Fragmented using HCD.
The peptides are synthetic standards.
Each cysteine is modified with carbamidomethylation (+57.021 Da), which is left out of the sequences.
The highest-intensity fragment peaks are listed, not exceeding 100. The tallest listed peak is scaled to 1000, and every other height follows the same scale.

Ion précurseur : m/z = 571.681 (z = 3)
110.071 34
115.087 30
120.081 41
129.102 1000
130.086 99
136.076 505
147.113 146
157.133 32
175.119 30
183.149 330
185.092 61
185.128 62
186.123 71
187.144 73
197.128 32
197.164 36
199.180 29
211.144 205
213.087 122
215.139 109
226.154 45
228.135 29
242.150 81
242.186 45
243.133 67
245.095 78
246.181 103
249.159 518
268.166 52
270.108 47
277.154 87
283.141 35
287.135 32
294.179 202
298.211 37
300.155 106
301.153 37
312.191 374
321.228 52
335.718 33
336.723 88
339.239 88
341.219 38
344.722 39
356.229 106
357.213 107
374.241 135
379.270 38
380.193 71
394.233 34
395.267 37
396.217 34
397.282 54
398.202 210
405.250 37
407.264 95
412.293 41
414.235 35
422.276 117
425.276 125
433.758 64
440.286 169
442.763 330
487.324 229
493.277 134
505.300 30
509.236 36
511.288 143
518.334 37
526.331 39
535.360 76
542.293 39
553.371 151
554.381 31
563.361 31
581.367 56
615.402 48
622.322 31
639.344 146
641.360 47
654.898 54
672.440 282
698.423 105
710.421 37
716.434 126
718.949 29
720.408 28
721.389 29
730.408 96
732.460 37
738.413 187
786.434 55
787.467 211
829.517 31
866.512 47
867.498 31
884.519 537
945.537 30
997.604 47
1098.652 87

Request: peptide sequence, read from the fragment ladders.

The neutral mass of the precursor (m/z 571.681, 3+) is 1712.021 Da.

The y series is read from the C-terminus and starts from water plus a proton (19.018):
y1 147.113: +128.095 = K
y2 246.181: +99.068 = V
y3 374.241: +128.060 = Q
y4 487.324: +113.083 = L/I
y6 672.440: +185.116 = a gap, perhaps G + K
y7 787.467: +115.027 = D
y8 884.519: +97.052 = P
y9 997.604: +113.085 = L/I
y10 1098.652: +101.048 = T
Spacing between the final y ion and MH+: 614.38 = a gap, left open

b ladder from the N-terminus, baseline proton = 1.007:
b2 277.154: +276.147 = a gap, perhaps L/I + Y
b3 405.250: +128.096 = K
b ion 716.434: +311.184 = a gap, left open
b ion 829.517: +113.083 = L/I

Across the two ladders, b 405.250 to the complement of y 1098.652: 210.13 = a gap, perhaps L/I + P

From these steps alone: {276.147}K{210.13}TLPD{185.116}LQVK. Any L could be I.

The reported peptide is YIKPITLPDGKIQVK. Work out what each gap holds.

YI weighs 276.147, for the gap of 276.147.
PI weighs 210.137, for the gap of 210.13.
GK weighs 185.116, for the gap of 185.116.
The whole peptide comes to 1712.024 Da, against 1712.021 measured.

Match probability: 99%
Assignments:
m/z 129.102: y1-H2O
m/z 130.086: y1-NH3
m/z 136.076: immonium Y
m/z 147.113: y1
m/z 246.181: y2
m/z 249.159: a2
m/z 270.108: internal PDG
m/z 277.154: b2
m/z 294.179: internal PIT-H2O
m/z 301.153: internal DGK
m/z 312.191: internal PIT
m/z 336.723: y6++
m/z 339.239: internal IKP
m/z 341.219: internal IQV
m/z 356.229: y3-H2O
m/z 357.213: y3-NH3
m/z 374.241: y3
m/z 394.233: y7++
m/z 398.202: internal PDGK
m/z 405.250: b3
m/z 414.235: internal DGKI
m/z 425.276: internal PITL
m/z 433.758: y8-H2O++
m/z 440.286: internal KPIT
m/z 442.763: y8++
m/z 487.324: y4
m/z 511.288: internal PDGKI
m/z 639.344: internal PDGKIQ
m/z 654.898: y12++
m/z 672.440: y6
m/z 698.423: b6-H2O
m/z 716.434: b6
m/z 718.949: y13++
m/z 787.467: y7
m/z 829.517: b7
m/z 866.512: y8-H2O
m/z 867.498: y8-NH3
m/z 884.519: y8
m/z 997.604: y9
m/z 1098.652: y10